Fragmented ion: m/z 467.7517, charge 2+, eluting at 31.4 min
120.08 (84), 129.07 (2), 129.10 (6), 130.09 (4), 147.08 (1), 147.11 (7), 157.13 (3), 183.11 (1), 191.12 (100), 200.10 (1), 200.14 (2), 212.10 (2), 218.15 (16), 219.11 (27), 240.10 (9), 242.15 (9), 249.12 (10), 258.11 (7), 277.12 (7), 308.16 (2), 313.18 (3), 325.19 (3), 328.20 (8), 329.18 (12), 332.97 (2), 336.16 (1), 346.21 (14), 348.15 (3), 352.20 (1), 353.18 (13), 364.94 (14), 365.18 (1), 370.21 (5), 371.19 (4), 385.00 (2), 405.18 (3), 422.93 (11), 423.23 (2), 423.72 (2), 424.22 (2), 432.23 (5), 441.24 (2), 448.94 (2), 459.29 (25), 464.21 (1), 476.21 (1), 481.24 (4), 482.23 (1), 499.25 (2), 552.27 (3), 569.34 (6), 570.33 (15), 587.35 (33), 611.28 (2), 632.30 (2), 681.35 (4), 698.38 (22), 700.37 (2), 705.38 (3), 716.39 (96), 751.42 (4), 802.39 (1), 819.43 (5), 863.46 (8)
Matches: {"AFEQLQAK": "99%"}
Mods: none
Chemical formula: C42H67N11O13
Calculated monoisotopic mass: 933.4920 Da
Error: -3.4 ppm
Explained intensity: 86%
Protein's organism: Homo sapiens
Measured neutral mass: 933.489 Da
Order not shown by the fragments: none
Fragment assignments: {"y1": 147.11, "y2": 218.15, "y3": 346.21, "y4": 459.29, "y5": 587.35, "y6": 716.39, "y7": 863.46, "y7++": 432.23, "b2": 219.11, "b3": 348.15, "b4": 476.21, "y1-H2O": 129.10, "y1-NH3": 130.09, "y2-H2O": 200.14, "y3-H2O": 328.20, "y3-NH3": 329.18, "y5-NH3": 570.33, "y6-H2O": 698.38, "y7-H2O++": 423.23, "y7-NH3++": 423.72, "a2": 191.12, "int QA": 200.10, "int EQ-H2O": 240.10, "int QL": 242.15, "int FE-CO": 249.12, "int EQ": 258.11, "int FE": 277.12, "int LQA": 313.18, "int EQL-H2O": 353.18, "int QLQ": 370.21, "int EQL": 371.19, "int FEQ": 405.18, "int QLQA": 441.24, "int EQLQ": 499.25, "immonium F": 120.08}

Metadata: organism=Homo sapiens. Peptide fragmentation: HCD.